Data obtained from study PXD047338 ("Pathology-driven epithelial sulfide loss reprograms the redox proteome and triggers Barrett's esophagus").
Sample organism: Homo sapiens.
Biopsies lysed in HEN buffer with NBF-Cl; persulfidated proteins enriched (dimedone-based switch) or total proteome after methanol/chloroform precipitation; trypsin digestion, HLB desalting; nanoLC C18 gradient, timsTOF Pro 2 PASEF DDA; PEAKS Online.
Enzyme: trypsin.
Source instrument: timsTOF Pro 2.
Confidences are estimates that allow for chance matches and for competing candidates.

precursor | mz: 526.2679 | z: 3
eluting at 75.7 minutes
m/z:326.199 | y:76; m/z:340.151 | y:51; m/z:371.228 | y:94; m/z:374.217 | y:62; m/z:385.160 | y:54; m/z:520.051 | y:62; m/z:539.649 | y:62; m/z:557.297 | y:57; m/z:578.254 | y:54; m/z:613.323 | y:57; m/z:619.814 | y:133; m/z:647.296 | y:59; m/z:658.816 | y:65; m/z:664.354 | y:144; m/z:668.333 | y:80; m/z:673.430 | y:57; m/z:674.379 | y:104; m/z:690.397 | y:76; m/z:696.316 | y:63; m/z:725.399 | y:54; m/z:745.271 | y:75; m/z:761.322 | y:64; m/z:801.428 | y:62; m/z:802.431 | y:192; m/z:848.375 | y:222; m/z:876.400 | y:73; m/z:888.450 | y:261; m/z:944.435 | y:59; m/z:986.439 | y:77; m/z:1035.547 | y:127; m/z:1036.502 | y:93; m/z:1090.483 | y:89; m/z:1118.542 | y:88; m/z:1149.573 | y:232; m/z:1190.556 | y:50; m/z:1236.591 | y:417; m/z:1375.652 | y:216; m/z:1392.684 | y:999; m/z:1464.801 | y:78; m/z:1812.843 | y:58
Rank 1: ALGVSNFSHFQIEK (prob. 90%)
Modified residues: none; Calculated monoisotopic mass: 1575.8045 Da; Intensity explained: 50%; Bond coverage: 7 of 13; Organism: Homo sapiens; Neutral mass: 1575.782 Da
Fragment matches: y12 at 1392.684 | y10 at 1236.591 | y7 at 888.450 | y9 at 1149.573 | y12-NH3 at 1375.652 | y5 at 664.354 | y3-H2O at 371.228 | y11^2+ at 668.333 | y6 at 801.428